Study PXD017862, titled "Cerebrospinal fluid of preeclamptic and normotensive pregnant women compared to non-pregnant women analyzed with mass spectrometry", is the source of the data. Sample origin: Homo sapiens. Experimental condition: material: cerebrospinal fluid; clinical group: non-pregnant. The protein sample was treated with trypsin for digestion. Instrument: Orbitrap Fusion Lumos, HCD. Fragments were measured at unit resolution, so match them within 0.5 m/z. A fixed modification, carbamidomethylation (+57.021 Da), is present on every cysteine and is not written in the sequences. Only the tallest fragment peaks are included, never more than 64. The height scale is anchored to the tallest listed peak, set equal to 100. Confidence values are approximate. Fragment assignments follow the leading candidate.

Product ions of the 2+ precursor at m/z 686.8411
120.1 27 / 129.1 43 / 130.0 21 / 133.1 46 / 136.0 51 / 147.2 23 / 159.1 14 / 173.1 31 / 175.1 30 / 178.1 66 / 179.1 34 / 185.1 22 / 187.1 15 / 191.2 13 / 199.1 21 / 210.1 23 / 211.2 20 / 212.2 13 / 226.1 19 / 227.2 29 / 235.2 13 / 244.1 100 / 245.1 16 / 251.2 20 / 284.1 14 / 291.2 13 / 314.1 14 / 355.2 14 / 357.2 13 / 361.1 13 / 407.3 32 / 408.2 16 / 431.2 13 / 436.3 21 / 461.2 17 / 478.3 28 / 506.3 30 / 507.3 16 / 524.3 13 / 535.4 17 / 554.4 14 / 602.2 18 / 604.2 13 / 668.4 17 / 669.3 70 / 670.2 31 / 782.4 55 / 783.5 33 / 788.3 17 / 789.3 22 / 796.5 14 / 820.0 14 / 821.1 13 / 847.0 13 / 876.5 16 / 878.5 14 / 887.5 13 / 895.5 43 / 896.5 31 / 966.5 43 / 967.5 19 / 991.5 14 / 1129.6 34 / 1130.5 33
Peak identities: 147.2 [y1 +K]; 291.2 [y3 +GS]; 506.3 [y5 +SQ]; 669.3 [y6 +Y]; 782.4 [y7 +L]; 895.5 [y8 +L]; 966.5 [y9 +A]; 1129.6 [y10 +Y]; 244.1 [b2 +DQ]; 407.3 [b3 +Y]; 478.3 [b4 +A]; 129.1 [y1-H2O]; 878.5 [y8-NH3]; 226.1 [b2-H2O]; 227.2 [b2-NH3]; 461.2 [b4-NH3]; 136.0 [Y immonium]; 670.2 [y6 iso1]; 783.5 [y7 iso1]; 896.5 [y8 iso1]; 967.5 [y9 iso1]
Top hit: DQYALLYSQGSK (firm, 99%)
Modifications: none; Intensity explained: 47%; Bonds covered: 8 of 11; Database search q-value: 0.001; From protein: Prostaglandin-H2 D-isomerase (PTGDS, P41222); Measured neutral mass: 1371.668 Da; Order taken from the database: D1-Q2, S8-Q9, G10-S11